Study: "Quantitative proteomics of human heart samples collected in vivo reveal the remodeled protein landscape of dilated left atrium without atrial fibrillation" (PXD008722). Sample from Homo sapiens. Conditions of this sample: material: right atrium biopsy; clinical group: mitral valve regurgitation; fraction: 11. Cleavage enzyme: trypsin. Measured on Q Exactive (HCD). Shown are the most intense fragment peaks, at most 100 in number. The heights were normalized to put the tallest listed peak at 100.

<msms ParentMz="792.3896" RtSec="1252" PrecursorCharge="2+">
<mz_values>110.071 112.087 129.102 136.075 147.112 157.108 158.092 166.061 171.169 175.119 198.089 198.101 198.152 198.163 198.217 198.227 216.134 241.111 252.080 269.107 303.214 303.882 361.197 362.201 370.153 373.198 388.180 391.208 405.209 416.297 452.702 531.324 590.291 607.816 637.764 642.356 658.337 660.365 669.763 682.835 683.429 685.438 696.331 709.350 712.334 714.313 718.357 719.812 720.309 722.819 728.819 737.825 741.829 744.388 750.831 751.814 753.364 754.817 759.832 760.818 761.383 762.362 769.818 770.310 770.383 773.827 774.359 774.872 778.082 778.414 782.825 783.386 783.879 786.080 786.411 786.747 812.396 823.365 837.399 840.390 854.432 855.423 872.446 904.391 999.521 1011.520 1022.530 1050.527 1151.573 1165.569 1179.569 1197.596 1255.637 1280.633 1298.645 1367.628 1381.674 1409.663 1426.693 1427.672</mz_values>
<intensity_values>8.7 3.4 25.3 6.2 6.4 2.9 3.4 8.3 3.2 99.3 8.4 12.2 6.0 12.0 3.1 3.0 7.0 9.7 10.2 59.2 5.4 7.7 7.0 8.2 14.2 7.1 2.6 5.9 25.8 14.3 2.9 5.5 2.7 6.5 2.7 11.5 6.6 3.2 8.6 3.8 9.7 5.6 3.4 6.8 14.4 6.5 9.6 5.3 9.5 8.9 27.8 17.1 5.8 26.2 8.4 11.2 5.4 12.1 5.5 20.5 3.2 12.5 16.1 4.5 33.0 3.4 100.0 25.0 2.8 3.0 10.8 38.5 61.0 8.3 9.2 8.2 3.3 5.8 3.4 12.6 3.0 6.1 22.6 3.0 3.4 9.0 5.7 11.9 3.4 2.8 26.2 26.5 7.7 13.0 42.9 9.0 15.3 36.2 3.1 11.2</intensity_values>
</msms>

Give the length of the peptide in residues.
Number of residues: 12.

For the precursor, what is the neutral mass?
It is 1582.765 Da, since (m/z − 1.00728) × 2 gives that value.

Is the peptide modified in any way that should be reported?
No modifications to list.

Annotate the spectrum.
- y1 +R, 175.12
- y3 +TE, 405.21
- y6 +PIE, 744.39
- y7 +Q, 872.45
- y9 2+ +WR, 607.82
- y10 2+ +T, 658.34
- b2 +MH, 269.11
- b3 +T, 370.15
- b5 +WR, 712.33
- b6 +Q, 840.39
- b8 +PI, 1050.53
- b9 +E, 1179.57
- b9 2+, 590.29
- b11 +TE, 1409.66
- y1-H2O, 157.11
- y1-NH3, 158.09
- y3-NH3, 388.18
- y7-H2O, 854.43
- y7-NH3, 855.42
- y8-NH3, 1011.52
- y9-NH3, 1197.60
- y10-NH3, 1298.65
- y11-NH3 2+, 718.36
- b6-NH3, 823.37
- b11-H2O 2+, 696.33
- a2, 241.11
- a6, 812.40
- a8, 1022.53
- a9, 1151.57
- a11, 1381.67
- parent-H2O 2+, 783.39
- parent-NH3 2+, 783.88
- H immonium, 110.07
- R-NH3 immonium, 112.09

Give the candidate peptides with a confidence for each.
MHTWRQPIETER 99%

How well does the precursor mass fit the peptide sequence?
The calculated m/z is 792.3910, so the error is -1.8 ppm.

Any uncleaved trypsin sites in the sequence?
1 missed, following R5.

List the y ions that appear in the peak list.
y1, y3, y6, y7, y9 and y10.